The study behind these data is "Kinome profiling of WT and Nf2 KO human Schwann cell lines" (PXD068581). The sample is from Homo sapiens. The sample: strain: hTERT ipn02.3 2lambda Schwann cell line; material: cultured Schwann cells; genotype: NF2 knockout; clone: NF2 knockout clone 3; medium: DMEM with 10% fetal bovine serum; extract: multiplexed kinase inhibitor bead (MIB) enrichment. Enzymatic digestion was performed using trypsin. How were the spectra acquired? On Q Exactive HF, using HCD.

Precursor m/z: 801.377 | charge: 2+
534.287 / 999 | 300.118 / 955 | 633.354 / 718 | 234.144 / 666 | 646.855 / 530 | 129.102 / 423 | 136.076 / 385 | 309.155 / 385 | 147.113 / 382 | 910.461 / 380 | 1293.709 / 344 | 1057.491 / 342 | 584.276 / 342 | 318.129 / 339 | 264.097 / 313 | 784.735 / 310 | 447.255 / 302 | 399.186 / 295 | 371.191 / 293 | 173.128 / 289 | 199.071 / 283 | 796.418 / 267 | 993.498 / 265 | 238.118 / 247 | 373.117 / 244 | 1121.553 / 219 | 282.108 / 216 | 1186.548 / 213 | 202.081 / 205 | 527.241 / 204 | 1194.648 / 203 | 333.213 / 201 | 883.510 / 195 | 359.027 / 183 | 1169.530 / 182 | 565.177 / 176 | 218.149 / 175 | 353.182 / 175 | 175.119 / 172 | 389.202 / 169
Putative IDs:
  ESTVQM[Oxidation]NYVSNVSK 0.99
PTMs: oxidation on M6; Backbone bonds with an ion: 10 of 13; Source protein: Tyrosine-protein kinase Fer (FER, P16591); Precursor neutral mass: 1600.739 Da; Stretches of unproven order: E1-T3, V4-Q5
Annotation: 147.11: y1+, 234.14: y2+, 333.21: y3+, 447.26: y4+, 534.29: y5+, 633.35: y6+, 796.42: y7+, 910.46: y8+, 1057.49: y9+, 318.13: b3+, 129.10: y1-H2O+, 993.50: y9-CH4SO+, 1121.55: y10-CH4SO+, 584.28: y10-H2O++, 199.07: b2-H2O+, 300.12: b3-H2O+, 399.19: b4-H2O+, 527.24: b5-H2O+, 202.08: internal-SN, 136.08: immonium Y